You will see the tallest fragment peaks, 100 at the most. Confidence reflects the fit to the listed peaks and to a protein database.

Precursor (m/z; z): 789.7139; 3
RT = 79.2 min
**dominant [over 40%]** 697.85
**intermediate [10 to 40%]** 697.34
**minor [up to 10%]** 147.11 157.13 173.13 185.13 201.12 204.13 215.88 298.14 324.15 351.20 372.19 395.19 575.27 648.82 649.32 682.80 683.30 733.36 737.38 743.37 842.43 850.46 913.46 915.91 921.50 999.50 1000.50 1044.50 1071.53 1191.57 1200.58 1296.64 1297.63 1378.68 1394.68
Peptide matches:
#1 FPQSVYQMSVSEAAVPGEEVGR (60%)
#2 something else (40%)
Neutral mass: 2366.120 Da
Peak assignments:
- 743.37: y7
- 372.19: y7++
- 842.43: y8
- 913.46: y9
- 1200.58: y12

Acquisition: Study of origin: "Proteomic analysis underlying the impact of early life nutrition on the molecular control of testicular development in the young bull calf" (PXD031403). The biological source of the sample is Bos taurus. Sample conditions: material: testes parenchyma. Peptides were generated by digestion with trypsin. Fragmentation by HCD; spectra measured on Q Exactive.